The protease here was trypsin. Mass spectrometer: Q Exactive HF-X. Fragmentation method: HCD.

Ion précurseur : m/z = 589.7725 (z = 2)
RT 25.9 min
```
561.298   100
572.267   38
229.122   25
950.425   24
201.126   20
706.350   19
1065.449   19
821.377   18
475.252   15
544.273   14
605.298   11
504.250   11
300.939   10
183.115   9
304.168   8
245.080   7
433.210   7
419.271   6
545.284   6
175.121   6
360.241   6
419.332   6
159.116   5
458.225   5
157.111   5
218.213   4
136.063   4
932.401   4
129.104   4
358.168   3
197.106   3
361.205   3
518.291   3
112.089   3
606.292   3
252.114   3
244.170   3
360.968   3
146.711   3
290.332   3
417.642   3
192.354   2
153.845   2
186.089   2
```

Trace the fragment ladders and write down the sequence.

For the precursor at m/z 589.7725 in charge state 2+, the neutral mass is 1177.530 Da.

y fragments, read from the C-terminus, starting with one water and one proton (19.018):
y1 175.121: +156.103 = R
y2 304.168: +129.047 = E
y3 433.210: +129.042 = E
y4 504.250: +71.040 = A
y5 605.298: +101.048 = T
y6 706.350: +101.052 = T
y7 821.377: +115.027 = D
y8 950.425: +129.048 = E
y9 1065.449: +115.024 = D
From the last y ion to the whole peptide (MH+): 113.09 = L/I

From the N-terminus, the b series, with one proton (1.007) as its origin:
b2 229.122: +228.115 = perhaps D + L/I, or E + V (order unknown)
b3 358.168: +129.046 = E

Match = LDEDTTAEER, mass (calc.) = 1177.510 Da. The masses do not tell L from I, so that choice is not read from the ladders.

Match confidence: 99%
Identified fragments: b2 229.122 | y8 950.425 | a2 201.126 | y6 706.350 | y9 1065.449 | y7 821.377 | y5 605.298 | y4 504.250 | y2 304.168 | y3 433.210 | y1 175.121 | y1-H2O 157.111 | y8-H2O 932.401 | b3 358.168 | imm. R-NH3 112.089